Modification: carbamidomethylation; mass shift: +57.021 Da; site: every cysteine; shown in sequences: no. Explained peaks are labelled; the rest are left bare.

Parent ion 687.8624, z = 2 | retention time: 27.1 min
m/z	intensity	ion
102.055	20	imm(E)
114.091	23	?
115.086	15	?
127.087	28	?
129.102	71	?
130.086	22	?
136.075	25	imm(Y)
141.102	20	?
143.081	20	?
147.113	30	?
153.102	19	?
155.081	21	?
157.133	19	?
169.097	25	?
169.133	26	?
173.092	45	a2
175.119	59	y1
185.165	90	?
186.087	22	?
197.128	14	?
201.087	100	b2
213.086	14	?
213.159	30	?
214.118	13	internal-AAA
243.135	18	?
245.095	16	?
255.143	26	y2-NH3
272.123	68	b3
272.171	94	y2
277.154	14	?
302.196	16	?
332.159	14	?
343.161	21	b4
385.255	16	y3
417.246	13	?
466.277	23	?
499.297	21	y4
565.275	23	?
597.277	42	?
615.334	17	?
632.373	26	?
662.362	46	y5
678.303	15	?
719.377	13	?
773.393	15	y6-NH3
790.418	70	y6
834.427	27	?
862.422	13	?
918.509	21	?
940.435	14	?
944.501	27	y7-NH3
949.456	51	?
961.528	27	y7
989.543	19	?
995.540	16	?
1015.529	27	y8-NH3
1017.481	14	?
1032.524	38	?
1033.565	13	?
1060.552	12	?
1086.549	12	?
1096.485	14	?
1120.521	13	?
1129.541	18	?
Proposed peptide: AEAAAK(+43.01)QYNIPR
Probability: 90%
Elemental formula: C59H95N19O19
Explained intensity: 41%
Bonds covered: 10 of 11
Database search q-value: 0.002
Protein's organism: Phaeodactylum tricornutum
Neutral mass: 1373.710 Da
Order not fixed by the main ion series: A1-E2

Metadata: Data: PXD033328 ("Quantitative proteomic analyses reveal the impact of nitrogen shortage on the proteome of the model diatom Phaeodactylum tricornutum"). The sample originates from Phaeodactylum tricornutum. Sample conditions: strain: Pt1 CCMP2561; material: cells; time: 7 days. The digesting enzyme was trypsin. The spectra come from Q Exactive HF, and fragmentation was by HCD.